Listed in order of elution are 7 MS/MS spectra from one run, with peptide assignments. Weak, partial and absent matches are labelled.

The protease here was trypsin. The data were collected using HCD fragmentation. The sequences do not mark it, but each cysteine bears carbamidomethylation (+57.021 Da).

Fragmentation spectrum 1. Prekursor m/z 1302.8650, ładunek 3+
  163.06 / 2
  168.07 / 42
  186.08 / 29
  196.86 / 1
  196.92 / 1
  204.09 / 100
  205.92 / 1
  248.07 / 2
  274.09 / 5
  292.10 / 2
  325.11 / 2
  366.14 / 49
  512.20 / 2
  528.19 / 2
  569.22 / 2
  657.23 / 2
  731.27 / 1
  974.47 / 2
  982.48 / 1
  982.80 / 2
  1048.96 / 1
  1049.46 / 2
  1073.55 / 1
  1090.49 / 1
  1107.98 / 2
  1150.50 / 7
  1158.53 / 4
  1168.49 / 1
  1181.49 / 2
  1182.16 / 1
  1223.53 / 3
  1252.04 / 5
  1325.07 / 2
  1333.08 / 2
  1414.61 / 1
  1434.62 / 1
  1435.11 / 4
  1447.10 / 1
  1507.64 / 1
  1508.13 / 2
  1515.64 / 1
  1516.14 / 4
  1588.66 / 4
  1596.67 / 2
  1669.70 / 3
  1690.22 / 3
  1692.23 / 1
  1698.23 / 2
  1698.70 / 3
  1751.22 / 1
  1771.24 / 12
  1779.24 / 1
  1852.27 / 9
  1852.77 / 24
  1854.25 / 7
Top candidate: unassigned

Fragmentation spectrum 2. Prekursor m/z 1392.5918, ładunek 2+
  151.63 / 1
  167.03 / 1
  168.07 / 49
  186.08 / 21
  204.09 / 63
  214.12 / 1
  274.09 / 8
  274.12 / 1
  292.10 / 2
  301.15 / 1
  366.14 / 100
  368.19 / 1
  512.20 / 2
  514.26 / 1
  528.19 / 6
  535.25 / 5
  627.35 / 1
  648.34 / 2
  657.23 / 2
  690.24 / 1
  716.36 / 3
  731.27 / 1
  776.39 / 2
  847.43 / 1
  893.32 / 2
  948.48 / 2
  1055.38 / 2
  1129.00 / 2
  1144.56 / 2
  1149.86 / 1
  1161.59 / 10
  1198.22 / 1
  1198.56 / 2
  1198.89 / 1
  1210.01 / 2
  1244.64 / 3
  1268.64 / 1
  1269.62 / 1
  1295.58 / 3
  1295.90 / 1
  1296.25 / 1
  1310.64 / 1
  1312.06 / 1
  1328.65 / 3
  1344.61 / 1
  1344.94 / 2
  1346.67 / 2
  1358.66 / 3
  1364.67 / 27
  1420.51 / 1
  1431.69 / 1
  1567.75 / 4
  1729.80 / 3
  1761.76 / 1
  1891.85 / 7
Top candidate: NVTAQICIDK, glycosylated (about 1623 Da of glycan, composition uncertain), probability 90%
Ions assigned: 168.07 = HexNAc-2H2O oxonium, 186.08 = HexNAc-H2O oxonium, 204.09 = HexNAc oxonium, 214.12 = b2, 274.12 = internal IC, 301.15 = internal TAQ, 366.14 = HexHexNAc oxonium, 368.19 = b4-H2O, 514.26 = b5, 528.19 = Hex2HexNAc oxonium, 535.25 = y4, 627.35 = b6, 648.34 = y5, 776.39 = y6, 847.43 = y7, 948.48 = y8, 1161.59 = Y0, 1364.67 = Y1, 1567.75 = Y2, 1729.80 = Y3, 1891.85 = Y4

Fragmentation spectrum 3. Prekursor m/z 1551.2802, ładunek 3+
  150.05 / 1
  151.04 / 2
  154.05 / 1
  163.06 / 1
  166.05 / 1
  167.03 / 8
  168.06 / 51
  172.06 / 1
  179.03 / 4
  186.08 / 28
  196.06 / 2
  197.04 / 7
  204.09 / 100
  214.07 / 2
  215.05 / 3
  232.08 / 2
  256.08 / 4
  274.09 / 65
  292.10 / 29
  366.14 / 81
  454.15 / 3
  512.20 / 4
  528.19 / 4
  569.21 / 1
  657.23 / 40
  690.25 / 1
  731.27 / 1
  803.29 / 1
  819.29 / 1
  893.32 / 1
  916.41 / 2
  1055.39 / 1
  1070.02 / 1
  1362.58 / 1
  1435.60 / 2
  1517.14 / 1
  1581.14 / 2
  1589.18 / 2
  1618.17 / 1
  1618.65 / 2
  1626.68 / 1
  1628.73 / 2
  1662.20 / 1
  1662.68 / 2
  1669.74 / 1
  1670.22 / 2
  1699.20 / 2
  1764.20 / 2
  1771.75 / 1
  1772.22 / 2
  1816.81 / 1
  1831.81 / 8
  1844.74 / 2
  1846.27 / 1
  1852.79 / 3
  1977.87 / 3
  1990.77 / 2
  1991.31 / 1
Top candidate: no confident match

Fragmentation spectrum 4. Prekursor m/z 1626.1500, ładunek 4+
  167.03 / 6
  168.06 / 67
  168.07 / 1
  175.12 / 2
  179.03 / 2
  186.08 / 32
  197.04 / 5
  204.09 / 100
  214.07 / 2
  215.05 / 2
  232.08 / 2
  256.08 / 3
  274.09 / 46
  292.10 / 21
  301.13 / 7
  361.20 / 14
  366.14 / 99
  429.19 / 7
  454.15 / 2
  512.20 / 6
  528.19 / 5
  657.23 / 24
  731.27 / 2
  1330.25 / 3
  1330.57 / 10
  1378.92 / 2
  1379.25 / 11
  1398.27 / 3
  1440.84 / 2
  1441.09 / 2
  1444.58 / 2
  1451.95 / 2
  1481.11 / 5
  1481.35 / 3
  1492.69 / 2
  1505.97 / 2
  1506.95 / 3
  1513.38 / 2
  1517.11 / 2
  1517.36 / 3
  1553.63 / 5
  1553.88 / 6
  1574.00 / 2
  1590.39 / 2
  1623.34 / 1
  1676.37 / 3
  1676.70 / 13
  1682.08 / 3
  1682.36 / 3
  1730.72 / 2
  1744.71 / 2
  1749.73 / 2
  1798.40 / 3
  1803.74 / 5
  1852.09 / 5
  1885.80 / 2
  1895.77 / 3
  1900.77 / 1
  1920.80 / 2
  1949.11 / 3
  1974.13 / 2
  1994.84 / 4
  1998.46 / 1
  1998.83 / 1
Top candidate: no reliable match

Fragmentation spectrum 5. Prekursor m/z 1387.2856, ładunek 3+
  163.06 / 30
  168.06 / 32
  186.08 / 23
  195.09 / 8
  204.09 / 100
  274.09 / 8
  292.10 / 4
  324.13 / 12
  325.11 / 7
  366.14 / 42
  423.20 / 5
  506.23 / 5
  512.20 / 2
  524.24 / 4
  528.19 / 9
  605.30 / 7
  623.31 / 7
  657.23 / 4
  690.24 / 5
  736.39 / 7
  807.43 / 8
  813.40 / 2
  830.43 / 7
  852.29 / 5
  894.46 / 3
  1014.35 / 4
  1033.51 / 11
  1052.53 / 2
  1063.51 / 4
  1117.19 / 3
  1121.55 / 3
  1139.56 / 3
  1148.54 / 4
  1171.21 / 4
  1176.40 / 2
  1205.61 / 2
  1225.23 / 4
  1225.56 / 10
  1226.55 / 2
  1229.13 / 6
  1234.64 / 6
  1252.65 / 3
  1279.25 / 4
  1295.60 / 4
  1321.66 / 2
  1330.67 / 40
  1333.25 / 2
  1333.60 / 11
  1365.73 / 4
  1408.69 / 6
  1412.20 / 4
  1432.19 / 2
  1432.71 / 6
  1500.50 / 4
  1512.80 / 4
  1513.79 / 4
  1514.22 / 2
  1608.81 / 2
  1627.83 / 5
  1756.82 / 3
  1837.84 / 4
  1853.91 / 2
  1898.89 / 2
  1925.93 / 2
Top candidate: GHEVTVLASSASILFDPNNSSALK carrying about 1703 Da of N-glycan of unsettled composition, probability 90%
Ions assigned: 168.06 = HexNAc-2H2O oxonium, 186.08 = HexNAc-H2O oxonium, 195.09 = b2, 204.09 = HexNAc oxonium, 324.13 = b3, 366.14 = HexHexNAc oxonium, 423.20 = b4, 506.23 = b5-H2O, 524.24 = b5, 528.19 = Hex2HexNAc oxonium, 605.30 = b6-H2O, 623.31 = b6, 736.39 = b7, 807.43 = b8, 813.40 = y8-NH3, 830.43 = y8, 894.46 = b9, 1052.53 = b11, 1117.19 = Y5^3+, 1121.55 = b12-H2O, 1139.56 = b12, 1205.61 = y11, 1229.13 = Y0^2+, 1234.64 = b13-H2O, 1252.65 = b13, 1330.67 = Y1^2+, 1365.73 = b14, 1432.19 = Y2^2+, 1432.71 = Y2^2+ isotope, 1512.80 = b15, 1627.83 = b16

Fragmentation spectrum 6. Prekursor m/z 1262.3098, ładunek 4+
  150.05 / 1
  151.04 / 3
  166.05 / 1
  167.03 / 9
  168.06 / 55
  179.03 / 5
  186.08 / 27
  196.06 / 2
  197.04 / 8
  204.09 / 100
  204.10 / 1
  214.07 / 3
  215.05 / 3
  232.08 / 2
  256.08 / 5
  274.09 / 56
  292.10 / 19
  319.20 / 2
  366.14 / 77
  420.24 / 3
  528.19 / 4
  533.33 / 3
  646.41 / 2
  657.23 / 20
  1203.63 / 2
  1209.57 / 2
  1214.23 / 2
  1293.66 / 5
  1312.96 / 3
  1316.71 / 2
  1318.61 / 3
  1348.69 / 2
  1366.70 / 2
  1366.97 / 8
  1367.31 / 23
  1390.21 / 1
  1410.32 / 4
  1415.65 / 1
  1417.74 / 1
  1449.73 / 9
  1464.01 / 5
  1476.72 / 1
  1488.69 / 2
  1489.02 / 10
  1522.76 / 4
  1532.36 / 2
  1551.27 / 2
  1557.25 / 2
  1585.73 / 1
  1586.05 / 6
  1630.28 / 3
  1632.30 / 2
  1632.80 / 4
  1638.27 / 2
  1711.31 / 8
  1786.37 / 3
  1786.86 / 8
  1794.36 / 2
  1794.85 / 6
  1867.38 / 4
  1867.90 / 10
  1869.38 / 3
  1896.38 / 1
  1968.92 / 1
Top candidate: M(+15.99)VSHHN(+2350.83)LTTGATLINEQWLLTTAK, probability 90%
Ions assigned: 168.06 = HexNAc-2H2O oxonium, 186.08 = HexNAc-H2O oxonium, 204.09 = HexNAc oxonium, 274.09 = NeuAc-H2O oxonium, 292.10 = NeuAc oxonium, 319.20 = y3, 366.14 = HexHexNAc oxonium, 420.24 = y4, 528.19 = Hex2HexNAc oxonium, 533.33 = y5, 646.41 = y6, 657.23 = HexHexNAcNeuAc oxonium, 1203.63 = y10, 1316.71 = y11, 1449.73 = Y1^2+, 1522.76 = Y1+Fuc^2+, 1551.27 = Y2^2+, 1632.30 = Y3^2+, 1632.80 = Y3^2+ isotope, 1794.36 = Y5^2+, 1794.85 = Y5^2+ isotope

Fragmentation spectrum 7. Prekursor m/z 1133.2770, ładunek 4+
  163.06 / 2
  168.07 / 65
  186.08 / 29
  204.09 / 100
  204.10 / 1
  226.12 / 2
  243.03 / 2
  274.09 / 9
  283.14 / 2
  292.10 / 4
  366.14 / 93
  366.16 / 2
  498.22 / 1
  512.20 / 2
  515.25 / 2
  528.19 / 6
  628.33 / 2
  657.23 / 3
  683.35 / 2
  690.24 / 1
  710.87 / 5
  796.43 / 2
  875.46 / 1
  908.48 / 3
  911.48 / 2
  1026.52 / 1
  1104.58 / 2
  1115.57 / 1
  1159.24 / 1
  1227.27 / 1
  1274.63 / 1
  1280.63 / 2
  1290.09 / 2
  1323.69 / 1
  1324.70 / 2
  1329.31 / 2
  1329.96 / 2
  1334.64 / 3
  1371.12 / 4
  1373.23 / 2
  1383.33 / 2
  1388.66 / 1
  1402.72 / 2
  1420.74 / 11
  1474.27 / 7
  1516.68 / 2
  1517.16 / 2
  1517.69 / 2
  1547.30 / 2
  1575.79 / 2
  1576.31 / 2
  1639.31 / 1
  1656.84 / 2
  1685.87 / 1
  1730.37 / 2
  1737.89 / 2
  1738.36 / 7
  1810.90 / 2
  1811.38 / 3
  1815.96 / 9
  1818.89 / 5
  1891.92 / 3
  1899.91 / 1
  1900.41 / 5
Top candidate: IADTNITSIPQGLPPSLTELHLDGNK, glycosylated (about 1785 Da of glycan, composition uncertain), taking the precursor as the M+1 isotope peak, probability 90%
Ions assigned: 168.07 = HexNAc-2H2O oxonium, 186.08 = HexNAc-H2O oxonium, 204.09 = HexNAc oxonium, 226.12 = internal PQ, 283.14 = internal PQG, 366.14 = HexHexNAc oxonium, 498.22 = b5-NH3, 515.25 = b5, 528.19 = Hex2HexNAc oxonium, 628.33 = b6, 683.35 = y6, 710.87 = y13^2+, 796.43 = y7, 908.48 = y17^2+, 911.48 = b9-H2O, 1026.52 = y9, 1323.69 = y12, 1324.70 = b13, 1402.72 = y13-H2O, 1420.74 = y13, 1474.27 = Y1^2+, 1575.79 = Y2^2+, 1656.84 = Y3^2+, 1815.96 = y17, 1818.89 = Y5^2+